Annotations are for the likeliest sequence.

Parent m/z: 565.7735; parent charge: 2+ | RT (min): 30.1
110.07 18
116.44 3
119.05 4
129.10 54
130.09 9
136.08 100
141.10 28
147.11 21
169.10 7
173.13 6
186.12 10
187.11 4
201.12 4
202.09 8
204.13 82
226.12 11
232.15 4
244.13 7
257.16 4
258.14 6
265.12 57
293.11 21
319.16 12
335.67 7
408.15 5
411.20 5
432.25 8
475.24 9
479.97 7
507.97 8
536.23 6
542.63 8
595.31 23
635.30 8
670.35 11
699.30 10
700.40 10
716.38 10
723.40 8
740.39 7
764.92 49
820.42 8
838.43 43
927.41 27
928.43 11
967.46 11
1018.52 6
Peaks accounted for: y1 = 147.11, y2 = 204.13, y3 = 319.16, y4 = 432.25, y5 = 595.31, y6 = 723.40, y7 = 838.43, b2 = 293.11, b3 = 408.15, b4 = 536.23, b5 = 699.30, b7 = 927.41, y1-H2O = 129.10, y1-NH3 = 130.09, y2-H2O = 186.12, y2-NH3 = 187.11, y7-H2O = 820.42, y7-NH3^2+ = 411.20, y8-H2O^2+ = 475.24, a2 = 265.12, int DK = 244.13, imm Y = 136.08
Suggested sequence: YEDKYLDGK 0.99
PTMs: none
Elemental formula: C51H75N11O18
Theoretical neutral mass: 1129.5292 Da
Explained intensity: 68%
Neutral mass: 1129.532 Da
Residues whose order the peaks leave open: Y1-E2

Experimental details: Source species: Homo sapiens. Dissociation method: HCD.